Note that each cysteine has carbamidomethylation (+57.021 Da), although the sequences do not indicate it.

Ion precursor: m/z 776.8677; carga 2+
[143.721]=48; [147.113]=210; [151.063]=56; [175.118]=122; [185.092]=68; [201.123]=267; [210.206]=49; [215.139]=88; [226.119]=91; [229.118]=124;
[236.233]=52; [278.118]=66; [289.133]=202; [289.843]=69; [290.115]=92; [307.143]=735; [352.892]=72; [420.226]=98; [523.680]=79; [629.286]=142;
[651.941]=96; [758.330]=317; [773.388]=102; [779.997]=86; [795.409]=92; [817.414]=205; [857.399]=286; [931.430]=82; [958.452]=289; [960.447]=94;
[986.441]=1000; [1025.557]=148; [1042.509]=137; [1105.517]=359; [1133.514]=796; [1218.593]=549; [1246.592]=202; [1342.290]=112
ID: DIERDEVEFICK
Confidence: 0.99
Mass error: -2.0 ppm
Cleavages seen: 8 of 11
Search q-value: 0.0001
Source protein: T-complex protein 1 subunit delta (MMYC01_202594, A0A175WAP0)
Protein positions: 321-332
Precursor neutral mass: 1551.721 Da
Residues whose order the peaks leave open: D1-I2, E3-D5
Peaks accounted for: 147.11 = y1, 201.12 = a2, 229.12 = b2, 289.13 = y2-H2O, 290.12 = y2-NH3, 307.14 = y2, 420.23 = y3, 629.29 = b5, 758.33 = b6, 795.41 = y6, 857.40 = b7, 958.45 = a8, 986.44 = b8, 1105.52 = a9, 1133.51 = b9, 1218.59 = a10, 1246.59 = b10

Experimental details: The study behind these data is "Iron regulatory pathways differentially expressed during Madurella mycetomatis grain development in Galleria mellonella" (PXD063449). The material is from Madurella mycetomatis. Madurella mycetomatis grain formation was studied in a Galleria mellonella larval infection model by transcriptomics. Sample conditions: strain: MM55; material: mycelia; treatment: iron limitation; time: 7 days; medium: iron-deplete yeast nitrogen base with glucose and glutamine, pH 6.5; extract: SDS lysate, FASP tryptic digest. The proteins were cleaved with trypsin. Instrument = Q Exactive; fragmentation = HCD.